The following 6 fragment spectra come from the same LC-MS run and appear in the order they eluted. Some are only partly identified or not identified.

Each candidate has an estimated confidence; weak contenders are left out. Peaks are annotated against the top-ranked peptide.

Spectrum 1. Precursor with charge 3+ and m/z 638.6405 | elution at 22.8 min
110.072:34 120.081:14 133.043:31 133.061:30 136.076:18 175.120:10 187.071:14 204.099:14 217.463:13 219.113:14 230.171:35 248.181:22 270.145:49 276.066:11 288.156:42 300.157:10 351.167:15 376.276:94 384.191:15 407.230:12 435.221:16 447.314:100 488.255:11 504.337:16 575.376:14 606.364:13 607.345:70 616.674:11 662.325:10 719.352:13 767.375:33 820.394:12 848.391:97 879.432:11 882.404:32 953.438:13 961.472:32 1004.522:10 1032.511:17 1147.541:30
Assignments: 376.276 y1 +K(+229.16), 447.314 y2 +A, 607.345 y3 +C(+57.02), 767.375 y4 +C(+57.02), 384.191 y4++, 882.404 y5 +D, 953.438 y6 +A, 662.325 b5, 719.352 b6 +G, 848.391 b7 +E, 961.472 b8 +L, 1032.511 b9 +A, 1147.541 b10 +D, 820.394 a7, 1004.522 a9, 187.071 GE internal, 276.066 DC(+57.02) internal, 300.157 GEL internal, 133.043 Imm-C(cam), 136.076 Imm-Y, 230.171 tag ion
Sequence: LRDNYGELADC(+57.02)C(+57.02)AK(+229.16)
Match confidence: 99%
Other possibilities: n/a
Precursor mass error: +1.2 ppm
Protein's organism: Rattus norvegicus
Residues whose order the peaks leave open: L1-Y5

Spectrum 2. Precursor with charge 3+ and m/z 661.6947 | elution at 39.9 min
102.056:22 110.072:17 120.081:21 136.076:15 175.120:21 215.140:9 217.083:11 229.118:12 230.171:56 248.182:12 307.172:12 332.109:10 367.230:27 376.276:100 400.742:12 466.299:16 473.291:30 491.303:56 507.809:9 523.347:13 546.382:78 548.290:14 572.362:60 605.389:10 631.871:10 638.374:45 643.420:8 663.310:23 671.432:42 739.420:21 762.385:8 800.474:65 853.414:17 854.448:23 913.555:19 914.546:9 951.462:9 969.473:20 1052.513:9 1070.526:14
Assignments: 376.276 y1 +K(+229.16), 491.303 y2 +D, 638.374 y3 +F, 739.420 y4 +T, 854.448 y5 +D, 969.473 y6 +D, 1070.526 y7 +T, 473.291 b2 +K(+229.16)D, 572.362 b3 +V, 671.432 b4 +V, 800.474 b5 +E, 400.742 b5++, 913.555 b6 +L, 507.809 b7++ +T, 951.462 y6-H2O, 1052.513 y7-H2O, 215.140 LT internal, 217.083 TD internal, 229.118 VE internal, 332.109 TDD internal, 102.056 Imm-E, 120.081 Imm-F, 230.171 tag ion
Sequence: K(+229.16)DVVELTDDTFDK(+229.16)
Match confidence: 90%
Other possibilities: (+229.16)-KDVVELTDDTFDK(+229.16), 5%
Precursor mass error: +0.4 ppm
Protein's organism: Rattus norvegicus
Residues whose order the peaks leave open: K1-D2

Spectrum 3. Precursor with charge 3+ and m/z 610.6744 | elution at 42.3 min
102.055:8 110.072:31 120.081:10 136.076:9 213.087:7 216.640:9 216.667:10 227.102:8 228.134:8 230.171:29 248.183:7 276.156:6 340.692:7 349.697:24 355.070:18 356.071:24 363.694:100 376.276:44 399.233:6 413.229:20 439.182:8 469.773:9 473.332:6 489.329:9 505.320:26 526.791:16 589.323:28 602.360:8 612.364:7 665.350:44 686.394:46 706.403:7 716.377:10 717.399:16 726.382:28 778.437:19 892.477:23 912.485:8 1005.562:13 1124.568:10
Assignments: 376.276 y1 +K(+229.16), 505.320 y2 +E, 665.350 y3 +C(+57.02), 778.437 y4 +I, 892.477 y5 +N, 1005.562 y6 +L, 589.323 b3 +(+229.16)-MLN(+0.98), 726.382 b4 +H, 363.694 b4++, 413.229 b5++ +V, 469.773 b6++ +L, 526.791 b7++ +N, 228.134 LN internal, 102.055 Imm-E, 110.072 Imm-H, 230.171 tag ion
Sequence: (+229.16)-MLN(+0.98)HVLNIC(+57.02)EK(+229.16)
Match confidence: 90%
Other possibilities: n/a
Precursor mass error: +3.7 ppm
Protein's organism: Rattus norvegicus
Residues whose order the peaks leave open: M1-N3

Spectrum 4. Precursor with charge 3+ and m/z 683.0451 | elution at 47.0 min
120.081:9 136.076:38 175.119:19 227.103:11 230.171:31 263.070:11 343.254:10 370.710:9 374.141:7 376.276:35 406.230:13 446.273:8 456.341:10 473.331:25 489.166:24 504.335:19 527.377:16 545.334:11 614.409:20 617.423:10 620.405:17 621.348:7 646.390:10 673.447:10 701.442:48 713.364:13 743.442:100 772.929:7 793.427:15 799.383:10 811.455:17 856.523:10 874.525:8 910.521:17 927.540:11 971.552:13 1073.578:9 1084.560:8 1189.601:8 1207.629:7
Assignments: 175.119 y1 +R, 446.273 y4 +SAL, 646.390 y6 +TV, 743.442 y7 +P, 856.523 y8 +L, 971.552 y9 +D, 343.254 b1 +(+229.16)-I, 456.341 b2 +I, 527.377 b3 +A, 614.409 b4 +S, 701.442 b5 +S, 927.540 b7 +PE, 1189.601 b9 +M(+15.99)D, 673.447 a5, 227.103 PE internal, 263.070 M(+15.99)D internal, 374.141 PEM(+15.99) internal, 489.166 PEM(+15.99)D internal, 230.171 tag ion
Sequence: (+229.16)-IIASSPEM(+15.99)DLPTVSALR isolated at M+2
Match confidence: 98%
Other possibilities: n/a
Protein's organism: Rattus norvegicus
Residues whose order the peaks leave open: P6-E7, T12-V13, S14-L16

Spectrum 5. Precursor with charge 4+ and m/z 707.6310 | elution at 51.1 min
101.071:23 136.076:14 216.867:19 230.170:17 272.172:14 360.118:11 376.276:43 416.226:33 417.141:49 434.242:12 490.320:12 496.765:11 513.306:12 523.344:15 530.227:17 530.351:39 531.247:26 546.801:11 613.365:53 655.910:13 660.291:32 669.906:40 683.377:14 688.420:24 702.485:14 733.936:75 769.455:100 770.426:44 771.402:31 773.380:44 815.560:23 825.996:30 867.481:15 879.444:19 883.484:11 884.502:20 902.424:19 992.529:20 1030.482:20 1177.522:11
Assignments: 272.172 y2 +PR, 416.226 y4 +GS, 660.291 y6 +ED, 773.380 y7 +L, 902.424 y8 +E, 1030.482 y9 +Q, 1177.522 y10 +M(+15.99), 613.365 b7++, 669.906 b8++ +I, 733.936 b9++ +Q, 769.455 b10++ +A, 825.996 b11++ +L, 101.071 Imm-Q, 230.170 tag ion
Sequence: (+229.16)-LK(+229.16)D(-18.01)LEEGIQALM(+15.99)QELEDGSPR
Match confidence: 40%
Other possibilities: (+229.16)-LK(+229.16)DLEE(-18.01)GIQALM(+15.99)QELEDGSPR, 25%; (+229.16)-LK(+229.16)DLE(-18.01)EGIQALM(+15.99)QELEDGSPR, 25%; another sequence or form, 10%
Protein's organism: Rattus norvegicus

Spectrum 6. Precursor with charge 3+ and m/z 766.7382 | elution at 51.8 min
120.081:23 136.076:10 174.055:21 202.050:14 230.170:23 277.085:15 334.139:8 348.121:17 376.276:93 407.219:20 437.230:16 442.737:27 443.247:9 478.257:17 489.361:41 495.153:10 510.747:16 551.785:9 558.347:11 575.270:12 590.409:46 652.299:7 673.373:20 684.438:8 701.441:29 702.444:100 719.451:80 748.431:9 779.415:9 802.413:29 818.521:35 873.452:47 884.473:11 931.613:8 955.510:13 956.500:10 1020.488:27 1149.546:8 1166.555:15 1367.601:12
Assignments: 376.276 y1 +K(+229.16), 489.361 y2 +L, 590.409 y3 +T, 719.451 y4 +E, 818.521 y5 +V, 931.613 y6 +L, 558.347 b4, 673.373 b5 +D, 802.413 b6 +E, 873.452 b7 +A, 1020.488 b8 +M(+15.99), 1367.601 b10 +EW(+31.99), 701.441 y4-H2O, 277.085 M(+15.99)E internal, 348.121 EW(+31.99) internal, 495.153 M(+15.99)EW(+31.99) internal, 230.170 tag ion
Sequence: (+229.16)-GTGLDEAM(+15.99)EW(+31.99)LVETLK(+229.16)
Match confidence: 90%
Other possibilities: n/a
Precursor mass error: +2.7 ppm
Protein's organism: Rattus norvegicus
Residues whose order the peaks leave open: G1-L4, E9-W10

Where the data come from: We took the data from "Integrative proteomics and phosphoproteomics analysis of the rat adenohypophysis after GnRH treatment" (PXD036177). Organism of origin: Rattus norvegicus. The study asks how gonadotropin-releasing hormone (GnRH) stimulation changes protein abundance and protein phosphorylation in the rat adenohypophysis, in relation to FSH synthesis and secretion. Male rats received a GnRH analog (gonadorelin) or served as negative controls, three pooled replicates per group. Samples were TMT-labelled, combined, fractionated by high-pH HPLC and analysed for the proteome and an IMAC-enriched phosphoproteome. Conditions of this sample: material: adenohypophysis; multiplexed conditions: negative control and GnRH (gonadorelin) treated. The sample was digested using trypsin. Spectra from Q Exactive HF, fragmentation method HCD.